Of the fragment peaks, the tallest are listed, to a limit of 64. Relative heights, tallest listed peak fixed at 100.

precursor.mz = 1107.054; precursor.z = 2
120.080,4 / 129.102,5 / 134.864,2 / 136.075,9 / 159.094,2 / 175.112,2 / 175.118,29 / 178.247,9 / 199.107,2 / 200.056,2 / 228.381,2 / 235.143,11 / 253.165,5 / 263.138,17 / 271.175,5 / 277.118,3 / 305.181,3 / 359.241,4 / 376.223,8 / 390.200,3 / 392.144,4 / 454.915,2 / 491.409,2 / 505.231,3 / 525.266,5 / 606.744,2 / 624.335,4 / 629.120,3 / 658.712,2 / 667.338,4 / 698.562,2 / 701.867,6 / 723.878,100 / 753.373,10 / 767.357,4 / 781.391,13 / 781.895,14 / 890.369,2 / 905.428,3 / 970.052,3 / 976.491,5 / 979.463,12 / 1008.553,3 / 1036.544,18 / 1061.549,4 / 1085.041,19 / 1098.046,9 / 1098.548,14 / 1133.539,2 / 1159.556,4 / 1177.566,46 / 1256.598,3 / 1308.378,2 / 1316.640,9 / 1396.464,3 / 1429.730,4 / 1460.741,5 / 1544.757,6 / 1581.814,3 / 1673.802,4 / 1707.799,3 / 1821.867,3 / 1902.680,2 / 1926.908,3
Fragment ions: 175.118 [y1 +R], 359.241 [y3 +AI], 753.373 [y6 +C(+57.02)SF], 979.463 [y8 +PE], 1177.566 [y10 +PT], 667.338 [y11++ +R], 723.878 [y12++ +L], 781.391 [y13++ +D], 263.138 [b2 +VY], 376.223 [b3 +L], 767.357 [b6 +FED], 1036.544 [b8 +LR], 1460.741 [b12], 1707.799 [b14 +C(+57.02)S], 271.175 [y2-NH3], 1159.556 [y10-H2O], 1316.640 [y11-NH3], 1429.730 [y12-NH3], 1544.757 [y13-NH3], 1673.802 [y14-NH3], 235.143 [a2], 1008.553 [a8], 1098.046 [precursor-H2O++], 1098.548 [precursor-NH3++], 199.107 [PT internal], 277.118 [FE internal], 390.200 [LFE internal], 392.144 [FED internal], 505.231 [LFED internal], 120.080 [F immonium], 136.075 [Y immonium], 781.895 [y13++ 13C]
Best hit: VYLFEDLRPTPEC(+57.02)SFAIR
Probability correct: 0.99
Modified residues: carbamidomethylation on C13; Chemical formula: C101H153N25O29S; Calculated monoisotopic mass: 2212.0987 Da; Bonds covered: 11 of 17; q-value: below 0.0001; Precursor neutral mass: 2212.093 Da

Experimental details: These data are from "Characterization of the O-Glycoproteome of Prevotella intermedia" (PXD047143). This one is from Prevotella intermedia ATCC 25611 = DSM 20706. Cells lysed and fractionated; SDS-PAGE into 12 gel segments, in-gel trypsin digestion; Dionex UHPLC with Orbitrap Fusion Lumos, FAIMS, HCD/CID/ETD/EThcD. Proteins were digested with trypsin. These spectra were measured on Orbitrap Fusion Lumos.